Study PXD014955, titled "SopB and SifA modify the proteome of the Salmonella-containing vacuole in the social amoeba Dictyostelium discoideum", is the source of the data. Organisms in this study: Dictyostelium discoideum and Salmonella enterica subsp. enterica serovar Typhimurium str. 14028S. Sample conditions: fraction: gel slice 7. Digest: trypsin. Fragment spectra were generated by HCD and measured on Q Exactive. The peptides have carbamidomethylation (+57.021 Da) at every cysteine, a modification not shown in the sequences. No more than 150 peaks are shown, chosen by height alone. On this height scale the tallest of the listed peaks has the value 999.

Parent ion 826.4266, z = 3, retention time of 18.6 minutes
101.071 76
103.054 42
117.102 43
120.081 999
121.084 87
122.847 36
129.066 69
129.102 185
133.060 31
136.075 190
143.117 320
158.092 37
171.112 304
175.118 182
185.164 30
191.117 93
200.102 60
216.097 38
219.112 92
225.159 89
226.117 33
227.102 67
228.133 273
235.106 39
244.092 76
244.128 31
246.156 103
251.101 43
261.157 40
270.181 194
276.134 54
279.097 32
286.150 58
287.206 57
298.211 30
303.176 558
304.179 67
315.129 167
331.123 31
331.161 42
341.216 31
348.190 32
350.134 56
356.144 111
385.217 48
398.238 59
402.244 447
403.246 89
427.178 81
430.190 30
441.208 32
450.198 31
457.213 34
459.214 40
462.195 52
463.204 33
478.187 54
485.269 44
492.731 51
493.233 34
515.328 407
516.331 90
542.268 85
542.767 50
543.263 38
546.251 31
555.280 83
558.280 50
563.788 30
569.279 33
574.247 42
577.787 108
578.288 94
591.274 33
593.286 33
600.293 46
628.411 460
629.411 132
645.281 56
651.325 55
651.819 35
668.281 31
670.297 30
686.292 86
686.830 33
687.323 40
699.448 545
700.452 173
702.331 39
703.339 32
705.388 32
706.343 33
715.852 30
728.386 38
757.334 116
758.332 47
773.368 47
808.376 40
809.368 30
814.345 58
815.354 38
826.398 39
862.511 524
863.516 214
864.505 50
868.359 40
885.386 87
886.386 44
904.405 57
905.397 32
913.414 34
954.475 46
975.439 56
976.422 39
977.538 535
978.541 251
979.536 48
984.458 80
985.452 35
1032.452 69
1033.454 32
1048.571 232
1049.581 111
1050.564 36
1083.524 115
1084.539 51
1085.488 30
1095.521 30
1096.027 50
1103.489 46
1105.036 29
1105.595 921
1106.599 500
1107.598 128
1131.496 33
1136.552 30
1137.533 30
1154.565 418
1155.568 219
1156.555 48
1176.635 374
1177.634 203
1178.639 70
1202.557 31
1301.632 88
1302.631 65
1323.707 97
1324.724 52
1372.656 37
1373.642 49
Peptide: GIVQSDKPEEAFAGADYALLVGAR [0.99]
Modifications: none | Chemical formula: C110H173N29O36 | Mass error: -0.7 ppm | Explained intensity: 81% | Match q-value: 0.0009 | Organism: Dictyostelium discoideum | Order not shown by the fragments: G1-I2, P8-E9
Matched peaks: y1 = 175.118 | y2 = 246.156 | y3 = 303.176 | y4 = 402.244 | y5 = 515.328 | y6 = 628.411 | y7 = 699.448 | y8 = 862.511 | y9 = 977.538 | y10 = 1048.571 | y11 = 1105.595 | y12 = 1176.635 | y13 = 1323.707 | b2 = 171.112 | b3 = 270.181 | b4 = 398.238 | b5 = 485.269 | b6 = 600.293 | b7 = 728.386 | b9 = 954.475 | b10 = 1083.524 | b10²⁺ = 542.268 | b11 = 1154.565 | b11²⁺ = 577.787 | b12 = 1301.632 | b12²⁺ = 651.325 | b13 = 1372.656 | b13²⁺ = 686.830 | b16²⁺ = 808.376 | y1-NH3 = 158.092 | y3-NH3 = 286.150 | y4-NH3 = 385.217 | y21-NH3²⁺ = 1096.027 | b11-H2O = 1136.552 | b11-NH3 = 1137.533 | b11-NH3²⁺ = 569.279 | b14-H2O²⁺ = 706.343 | a2 = 143.117 | int AG = 129.066 | int AF-CO = 191.117 | int AGA = 200.102 | int QS = 216.097 | int AF = 219.112 | int PE = 227.102 | int VQ = 228.133 | int YA = 235.106 | int GAD = 244.092 | int DK = 244.128 | int DY-CO = 251.101 | int FAG = 276.134 | int DY = 279.097 | int ALL = 298.211 | int AGAD = 315.129 | int QSD = 331.123 | int SDK = 331.161 | int IVQ = 341.216 | int YAL = 348.190 | int ADY = 350.134 | int PEE = 356.144 | int PEEA = 427.178 | int VQSD = 430.190 | int PEEAF = 574.247 | int PEEAFA = 645.281 | imm(Q) = 101.071 | imm(F) = 120.081 | imm(Y) = 136.075 | imm(F)+i = 121.084 | y3+i = 304.179 | y4+i = 403.246 | y5+i = 516.331 | b10²⁺+i = 542.767 | b11²⁺+i = 578.288 | y6+i = 629.411 | y7+i = 700.452 | y8+i = 863.516 | y9+i = 978.541 | y9+2i = 979.536 | y10+i = 1049.581 | y11+i = 1106.599 | y11+2i = 1107.598 | b11+i = 1155.568 | y12+i = 1177.634 | y12+2i = 1178.639 | b12+i = 1302.631